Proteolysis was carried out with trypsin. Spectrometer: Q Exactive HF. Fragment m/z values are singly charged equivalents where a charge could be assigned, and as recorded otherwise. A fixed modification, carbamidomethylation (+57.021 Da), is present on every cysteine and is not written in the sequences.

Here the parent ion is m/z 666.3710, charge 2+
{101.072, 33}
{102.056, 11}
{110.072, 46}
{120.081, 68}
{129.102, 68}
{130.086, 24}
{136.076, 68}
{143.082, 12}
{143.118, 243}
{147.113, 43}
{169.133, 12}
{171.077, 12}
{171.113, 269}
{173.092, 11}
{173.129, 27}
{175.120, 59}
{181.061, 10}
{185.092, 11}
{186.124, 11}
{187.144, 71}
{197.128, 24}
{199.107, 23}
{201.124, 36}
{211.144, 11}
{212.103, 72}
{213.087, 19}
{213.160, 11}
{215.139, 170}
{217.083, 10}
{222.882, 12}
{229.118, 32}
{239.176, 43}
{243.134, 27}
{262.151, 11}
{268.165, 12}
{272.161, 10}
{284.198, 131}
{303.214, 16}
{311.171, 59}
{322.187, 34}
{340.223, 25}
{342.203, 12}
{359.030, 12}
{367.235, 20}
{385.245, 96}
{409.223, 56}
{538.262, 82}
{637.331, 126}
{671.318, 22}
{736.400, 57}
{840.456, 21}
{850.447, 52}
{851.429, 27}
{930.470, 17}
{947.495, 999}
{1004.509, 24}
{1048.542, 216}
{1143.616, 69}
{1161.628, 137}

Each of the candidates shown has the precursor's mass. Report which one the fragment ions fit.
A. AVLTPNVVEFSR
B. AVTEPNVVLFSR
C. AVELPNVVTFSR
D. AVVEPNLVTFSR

A (AVLTPNVVEFSR).

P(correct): 99%
Fragment ions:
175.120 → y1
262.151 → y2
409.223 → y3
538.262 → y4
637.331 → y5
736.400 → y6
850.447 → y7
947.495 → y8
1048.542 → y9
1161.628 → y10
171.113 → b2
284.198 → b3
385.245 → b4
930.470 → y8-NH3
1143.616 → y10-H2O
367.235 → b4-H2O
143.118 → a2
187.144 → internal LT-CO
197.128 → internal LT-H2O
199.107 → internal TP
201.124 → internal VE-CO
212.103 → internal PN
213.160 → internal VL
215.139 → internal LT
229.118 → internal VE
311.171 → internal PNV
102.056 → E immonium
120.081 → F immonium